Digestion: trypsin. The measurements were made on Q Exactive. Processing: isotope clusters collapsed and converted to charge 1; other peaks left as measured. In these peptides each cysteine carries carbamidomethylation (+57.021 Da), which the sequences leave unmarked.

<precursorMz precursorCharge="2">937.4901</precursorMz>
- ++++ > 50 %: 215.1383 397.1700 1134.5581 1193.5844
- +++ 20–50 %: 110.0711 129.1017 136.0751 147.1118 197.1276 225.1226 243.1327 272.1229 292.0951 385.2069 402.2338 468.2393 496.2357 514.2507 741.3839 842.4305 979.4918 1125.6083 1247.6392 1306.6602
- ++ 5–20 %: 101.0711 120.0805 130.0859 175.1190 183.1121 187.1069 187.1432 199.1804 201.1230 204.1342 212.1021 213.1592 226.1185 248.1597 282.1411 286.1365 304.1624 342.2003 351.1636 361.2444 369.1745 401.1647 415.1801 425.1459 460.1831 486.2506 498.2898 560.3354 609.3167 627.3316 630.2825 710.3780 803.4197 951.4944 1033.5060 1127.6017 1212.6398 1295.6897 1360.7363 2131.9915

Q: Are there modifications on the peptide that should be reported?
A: No, none.

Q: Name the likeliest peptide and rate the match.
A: EIGDVLITTENEAQITK
P(correct): 0.99

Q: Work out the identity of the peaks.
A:
147.1118 y1
248.1597 y2
361.2444 y3
560.3354 y5
803.4197 y7
1033.5060 y9
1134.5581 y10
1247.6392 y11
1360.7363 y12
243.1327 b2
415.1801 b4
514.2507 b5
627.3316 b6
129.1017 y1-H2O
130.0859 y1-NH3
225.1226 b2-H2O
282.1411 b3-H2O
397.1700 b4-H2O
496.2357 b5-H2O
609.3167 b6-H2O
215.1383 a2
486.2506 a5
272.1229 internal GDV
286.1365 internal IGD
385.2069 internal IGDV
101.0711 immonium Q

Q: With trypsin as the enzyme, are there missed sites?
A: Count: 0.